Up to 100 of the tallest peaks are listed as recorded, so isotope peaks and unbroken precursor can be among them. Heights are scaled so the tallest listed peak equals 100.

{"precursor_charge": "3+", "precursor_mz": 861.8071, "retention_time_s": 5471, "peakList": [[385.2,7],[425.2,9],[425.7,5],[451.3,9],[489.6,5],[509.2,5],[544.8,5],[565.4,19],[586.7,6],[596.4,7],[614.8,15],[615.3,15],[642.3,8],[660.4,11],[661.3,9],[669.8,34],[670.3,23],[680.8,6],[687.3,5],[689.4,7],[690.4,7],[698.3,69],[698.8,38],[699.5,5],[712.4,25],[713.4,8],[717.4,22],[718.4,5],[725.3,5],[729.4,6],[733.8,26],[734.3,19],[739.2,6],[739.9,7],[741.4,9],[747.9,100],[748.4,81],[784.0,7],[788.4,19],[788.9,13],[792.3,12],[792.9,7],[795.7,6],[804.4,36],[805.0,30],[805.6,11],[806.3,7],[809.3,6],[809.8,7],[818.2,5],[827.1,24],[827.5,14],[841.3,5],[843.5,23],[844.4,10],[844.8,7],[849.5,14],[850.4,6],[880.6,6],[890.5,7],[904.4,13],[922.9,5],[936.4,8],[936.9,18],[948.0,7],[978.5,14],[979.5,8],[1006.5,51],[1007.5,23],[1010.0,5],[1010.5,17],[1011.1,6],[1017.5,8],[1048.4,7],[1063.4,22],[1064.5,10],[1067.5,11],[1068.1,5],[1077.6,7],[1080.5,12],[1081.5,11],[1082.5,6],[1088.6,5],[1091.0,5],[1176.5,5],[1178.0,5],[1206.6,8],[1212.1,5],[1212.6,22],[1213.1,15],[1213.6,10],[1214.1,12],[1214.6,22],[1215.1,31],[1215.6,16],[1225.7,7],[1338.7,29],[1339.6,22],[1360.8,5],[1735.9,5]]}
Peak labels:
ion	m/z
y1 +K[+304.2071]	451.3
y2 +N	565.4
y3 +F	712.4
y4 +H	849.5
y4++	425.2
y5 +E	978.5
y6 +V	1077.6
y8++ +LF	669.8
y9++ +G	698.3
y10++ +T	748.4
y11++ +A	784.0
b6	904.4
b7 +L	1017.5
b8 +A	1088.6
b15++	936.9
b16++ +F	1010.0
b17++ +N	1067.5
y7-H2O	1206.6
b5-NH3	788.4
b10-H2O++	614.8
y3 13C	713.4
y4 13C	850.4
y5 13C	979.5
Best candidate: [+304.2071]-VNGDDVLATGLFVEHFNK[+304.2071]
Confidence: confident
Mods: a TMTpro tag on the N-terminus and a TMTpro tag on K18
Calculated monoisotopic mass: 2582.3990 Da
Precursor error: +0.2 ppm
Share of listed intensity explained: 29%
Backbone bonds with an ion: 11 of 17
Source protein: Putative secreted protein (KY5_0172, A0A291Q0G6)
Position in protein: 449-466
Precursor neutral mass: 2582.399 Da
Order not shown by the fragments: V1-V6, L11-F12

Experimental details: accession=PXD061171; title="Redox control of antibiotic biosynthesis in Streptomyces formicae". In terms of species, the sample is from Streptomyces formicae. Sample details: material: whole-cell biomass; medium: SFM agar; time: 5 days growth. Protease for the digest: trypsin. Acquired on Orbitrap Eclipse with CID. Fragment tolerance: 0.5 m/z.